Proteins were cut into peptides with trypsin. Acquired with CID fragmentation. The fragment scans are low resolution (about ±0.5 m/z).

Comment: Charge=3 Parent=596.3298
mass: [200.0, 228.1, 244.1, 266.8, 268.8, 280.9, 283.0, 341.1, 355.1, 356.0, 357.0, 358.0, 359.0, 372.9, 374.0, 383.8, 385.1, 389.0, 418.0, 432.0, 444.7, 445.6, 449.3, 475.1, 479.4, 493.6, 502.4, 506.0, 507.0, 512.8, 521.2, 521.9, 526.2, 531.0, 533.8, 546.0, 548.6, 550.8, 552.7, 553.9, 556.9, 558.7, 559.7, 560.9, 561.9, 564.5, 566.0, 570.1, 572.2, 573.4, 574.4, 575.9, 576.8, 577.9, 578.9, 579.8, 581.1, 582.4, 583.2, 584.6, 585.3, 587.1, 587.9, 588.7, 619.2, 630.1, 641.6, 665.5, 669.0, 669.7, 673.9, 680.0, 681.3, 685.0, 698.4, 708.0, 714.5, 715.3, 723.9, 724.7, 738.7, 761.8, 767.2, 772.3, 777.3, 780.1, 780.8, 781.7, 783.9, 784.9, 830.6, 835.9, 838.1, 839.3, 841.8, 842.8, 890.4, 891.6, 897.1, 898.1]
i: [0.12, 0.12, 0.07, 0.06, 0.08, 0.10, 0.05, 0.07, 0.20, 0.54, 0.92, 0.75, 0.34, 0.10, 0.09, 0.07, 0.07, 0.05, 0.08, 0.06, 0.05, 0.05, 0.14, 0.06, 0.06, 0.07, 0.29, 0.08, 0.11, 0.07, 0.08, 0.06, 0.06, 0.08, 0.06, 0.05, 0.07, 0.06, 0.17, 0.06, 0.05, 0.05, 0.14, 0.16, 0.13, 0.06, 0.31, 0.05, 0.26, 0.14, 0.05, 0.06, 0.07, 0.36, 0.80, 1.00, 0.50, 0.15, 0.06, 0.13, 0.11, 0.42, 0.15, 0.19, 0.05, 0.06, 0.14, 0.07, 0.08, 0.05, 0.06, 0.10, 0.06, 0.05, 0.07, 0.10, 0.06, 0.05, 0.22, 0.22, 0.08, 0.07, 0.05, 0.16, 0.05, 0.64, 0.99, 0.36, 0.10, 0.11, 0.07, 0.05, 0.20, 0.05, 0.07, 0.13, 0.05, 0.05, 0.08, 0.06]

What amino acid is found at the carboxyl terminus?
K = lysine.

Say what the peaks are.
244.1 = y2 +PK; 449.3 = y7++; 723.9 = y12++; 780.8 = y13++ +L; 228.1 = b2 +NL; 777.3 = b7; 502.4 = b9++ +LL; 559.7 = b10++ +D; 641.6 = b11++ +Y; 772.3 = b13++ +FD; 200.0 = a2

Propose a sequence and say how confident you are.
NLLSLHVLLDYFDPK [99%]